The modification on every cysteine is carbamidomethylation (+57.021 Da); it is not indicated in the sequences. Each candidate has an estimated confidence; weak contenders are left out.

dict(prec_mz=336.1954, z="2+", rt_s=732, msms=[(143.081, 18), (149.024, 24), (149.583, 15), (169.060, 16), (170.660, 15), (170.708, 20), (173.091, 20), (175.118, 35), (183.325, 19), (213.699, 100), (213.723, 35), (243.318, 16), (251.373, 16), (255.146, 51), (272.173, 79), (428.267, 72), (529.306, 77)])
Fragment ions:
  272.173 y2
  529.306 y5
  428.267 y4
  255.146 y2-NH3
  175.118 y1
  173.091 internal AT
  143.081 b2
First choice: AATGVPR 98%
Monoisotopic mass: 670.3762 Da
Observed mass: 670.376 Da

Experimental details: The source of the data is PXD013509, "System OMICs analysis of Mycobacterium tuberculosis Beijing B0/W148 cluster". This sample is of Mycobacterium tuberculosis origin. Recorded for this sample: material: cells; medium: Middlebrook 7H9 with OADC; extract: whole-cell lysate, in-gel trypsin digest. Proteins were proteolysed with trypsin. Tandem mass spectra were obtained on Q Exactive.